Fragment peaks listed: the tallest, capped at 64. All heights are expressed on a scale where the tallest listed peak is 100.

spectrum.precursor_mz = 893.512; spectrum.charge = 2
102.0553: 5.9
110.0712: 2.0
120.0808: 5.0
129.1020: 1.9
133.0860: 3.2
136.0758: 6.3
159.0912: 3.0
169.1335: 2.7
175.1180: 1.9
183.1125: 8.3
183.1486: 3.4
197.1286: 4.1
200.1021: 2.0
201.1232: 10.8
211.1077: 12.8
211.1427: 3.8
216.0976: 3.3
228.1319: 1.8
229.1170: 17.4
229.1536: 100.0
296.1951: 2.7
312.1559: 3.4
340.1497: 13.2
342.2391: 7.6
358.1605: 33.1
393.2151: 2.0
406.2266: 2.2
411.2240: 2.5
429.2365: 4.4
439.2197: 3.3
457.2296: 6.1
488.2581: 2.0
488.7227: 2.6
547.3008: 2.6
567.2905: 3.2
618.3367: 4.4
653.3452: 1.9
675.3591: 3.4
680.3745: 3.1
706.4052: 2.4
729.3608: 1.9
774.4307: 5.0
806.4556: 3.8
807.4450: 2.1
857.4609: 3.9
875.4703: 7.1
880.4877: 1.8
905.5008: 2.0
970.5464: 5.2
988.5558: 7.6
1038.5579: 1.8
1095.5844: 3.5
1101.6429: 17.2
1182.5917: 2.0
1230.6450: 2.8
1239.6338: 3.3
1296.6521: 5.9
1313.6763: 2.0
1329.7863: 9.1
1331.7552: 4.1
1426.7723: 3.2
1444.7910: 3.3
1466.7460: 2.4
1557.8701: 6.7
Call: EVEVPVVGGHAGVTILPL [very likely, 90%]
Mods: none
Bond coverage: 7 of 17
Order not shown by the fragments: E1-V2, P5-V6, V7-V13, T14-I15, P17-L18
Matched peaks: [(102.0553, "a1"), (110.0712, "immonium H"), (169.1335, "internal VP-CO"), (197.1286, "internal VP"), (201.1232, "a2"), (211.1077, "b2-H2O"), (211.1427, "y2-H2O"), (228.1319, "internal AGV"), (229.1170, "b2"), (229.1536, "y2"), (296.1951, "internal VPV"), (340.1497, "b3-H2O"), (342.2391, "y3"), (358.1605, "b3"), (429.2365, "a4"), (439.2197, "b4-H2O"), (457.2296, "b4"), (547.3008, "internal PVVGGH"), (653.3452, "b6"), (1230.6450, "b13"), (1313.6763, "b14-H2O"), (1329.7863, "y14"), (1426.7723, "b15-H2O"), (1444.7910, "b15"), (1557.8701, "b16")]

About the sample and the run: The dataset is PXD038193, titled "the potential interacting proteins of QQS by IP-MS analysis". Species of origin: Arabidopsis thaliana. Sample conditions: material: anthers; time: flower stage 12-15; genotype: QQS overexpression (35S:QQS-Flag); extract: anti-FLAG immunoprecipitation. The proteins underwent trypsin digestion. MS instrument: LTQ | fragmentation: HCD.